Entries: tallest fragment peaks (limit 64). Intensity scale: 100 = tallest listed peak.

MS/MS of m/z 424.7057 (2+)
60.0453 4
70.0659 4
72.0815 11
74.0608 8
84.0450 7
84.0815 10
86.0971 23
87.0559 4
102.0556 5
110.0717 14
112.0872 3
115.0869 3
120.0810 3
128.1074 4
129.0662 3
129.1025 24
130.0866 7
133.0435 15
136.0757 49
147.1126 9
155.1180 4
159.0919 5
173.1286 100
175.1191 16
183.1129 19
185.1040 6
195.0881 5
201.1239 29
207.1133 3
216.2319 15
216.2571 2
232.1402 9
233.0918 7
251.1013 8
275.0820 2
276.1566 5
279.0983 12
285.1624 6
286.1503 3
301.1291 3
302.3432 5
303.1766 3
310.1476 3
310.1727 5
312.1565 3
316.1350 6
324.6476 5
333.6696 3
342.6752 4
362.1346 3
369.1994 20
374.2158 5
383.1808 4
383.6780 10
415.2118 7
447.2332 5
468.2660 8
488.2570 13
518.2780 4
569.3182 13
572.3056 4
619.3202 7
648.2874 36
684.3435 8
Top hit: SIC[Carbamidomethyl]NAQR
Confidence in the match: high
Elemental formula: C32H57N13O12S | Monoisotopic mass: 847.3970 Da | Explained intensity: 45% | Backbone bonds with an ion: 5 of 6 | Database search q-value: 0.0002 | From protein: SSU ribosomal protein S8P/S15A (QR46_2705, A0A132NT71) | Residues: 29-35 | Species: Giardia duodenalis | Order taken from the database: S1-I2
What each peak is: a_1 = 60.0453, immonium Q-NH3 = 84.0450, immonium L/I = 86.0971, immonium N = 87.0559, immonium R-NH3 = 112.0872, immonium C(cam) = 133.0435, a_2 = 173.1286, y_1 = 175.1191, b_2-H2O = 183.1129, b_2 = 201.1239, int C[Carbamidomethyl]N = 275.0820, y_2-NH3 = 286.1503, y_2 = 303.1766, y_5-NH3++ = 316.1350, y_5++ = 324.6476, y_3 = 374.2158, y_4 = 488.2570, y_5 = 648.2874

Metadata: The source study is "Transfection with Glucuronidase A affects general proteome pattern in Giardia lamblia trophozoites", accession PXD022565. The biological material was derived from Giardia duodenalis assemblage B. Sample conditions: strain: WBC6; material: trophozoites; genotype: wild type (untransfected); medium: modified TYI-S-33. Protein digestion was performed with trypsin. MS2 spectra: HCD, acquired on Q Exactive HF.